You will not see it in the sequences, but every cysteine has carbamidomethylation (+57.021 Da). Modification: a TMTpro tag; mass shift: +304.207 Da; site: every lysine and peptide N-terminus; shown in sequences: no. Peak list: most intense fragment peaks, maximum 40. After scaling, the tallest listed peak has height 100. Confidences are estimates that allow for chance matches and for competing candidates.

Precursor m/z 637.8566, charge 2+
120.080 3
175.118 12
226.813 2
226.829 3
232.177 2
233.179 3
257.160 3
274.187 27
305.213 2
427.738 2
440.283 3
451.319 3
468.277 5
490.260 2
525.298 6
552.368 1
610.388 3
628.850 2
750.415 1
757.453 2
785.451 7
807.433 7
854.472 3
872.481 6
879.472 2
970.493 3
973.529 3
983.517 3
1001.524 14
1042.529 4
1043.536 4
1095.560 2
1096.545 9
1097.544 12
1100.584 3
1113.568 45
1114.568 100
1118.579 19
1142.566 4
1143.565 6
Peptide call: YGLFSEVR
How sure: 99%
Lower-ranked matches: none
Elemental formula: C53[13C]7H92N12[15N]2O16; Calculated monoisotopic mass: 1273.6991 Da; Matched intensity: 35%; Bond coverage: 6 of 7; Neutral mass: 1273.699 Da; Stretches of unproven order: L3-F4
Peak labels:
120.080  immonium F
175.118  y1
257.160  y2-NH3
274.187  y2
305.213  tag ion
440.283  a1
468.277  b1
490.260  y4
525.298  b2
610.388  a3
628.850  precursor-H2O++
750.415  y6
757.453  a4
785.451  b4
807.433  y7
854.472  b5-H2O
872.481  b5
973.529  a6
983.517  b6-H2O
1001.524  b6
1100.584  b7

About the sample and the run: Digestion enzyme: trypsin. Tandem mass spectra were obtained on Orbitrap Fusion Lumos.